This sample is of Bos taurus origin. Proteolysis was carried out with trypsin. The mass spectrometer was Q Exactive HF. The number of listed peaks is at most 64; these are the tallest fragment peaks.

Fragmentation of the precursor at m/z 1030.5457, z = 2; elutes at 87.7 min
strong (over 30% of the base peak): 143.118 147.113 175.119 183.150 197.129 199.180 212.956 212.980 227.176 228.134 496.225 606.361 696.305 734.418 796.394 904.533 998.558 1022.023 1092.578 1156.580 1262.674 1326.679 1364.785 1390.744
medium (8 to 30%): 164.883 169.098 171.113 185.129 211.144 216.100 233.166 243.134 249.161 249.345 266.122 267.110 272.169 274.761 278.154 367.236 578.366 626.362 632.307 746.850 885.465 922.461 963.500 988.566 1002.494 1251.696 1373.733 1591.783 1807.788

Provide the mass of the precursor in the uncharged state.
Result 2059.077 Da; calc: (m/z − 1.00728) × 2.

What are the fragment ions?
{"147.113": "y(1)", "199.180": "a(2)", "227.176": "b(2)", "278.154": "y(2)", "496.225": "y(4)", "578.366": "a(5)", "606.361": "b(5)", "626.362": "b(11)++", "632.307": "y(6)-CH4SO", "696.305": "y(6)", "734.418": "b(6)", "796.394": "y(14)++", "904.533": "b(8)", "922.461": "y(8)", "1022.023": "precursor-NH3++", "1092.578": "y(10)-CH4SO", "1156.580": "y(10)", "1251.696": "b(11)", "1262.674": "y(12)-CH4SO", "1326.679": "y(12)", "1364.785": "b(12)", "1390.744": "y(13)-CH4SO", "1591.783": "y(14)"}

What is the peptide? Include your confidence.
LLIEHQGISFLLAEM[Oxidation]AMK - highly likely, 95%; else LLIEHQGISFLLAEMAM[Oxidation]K - less likely, 5%
The peaks do not settle the modification site.

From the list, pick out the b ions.
b2, b5, b6, b8, b11 and b12.

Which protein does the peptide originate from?
Medium-chain specific acyl-CoA dehydrogenase, mitochondrial (ACADM, Q3SZB4), residues 312 to 329.

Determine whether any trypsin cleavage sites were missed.
None present.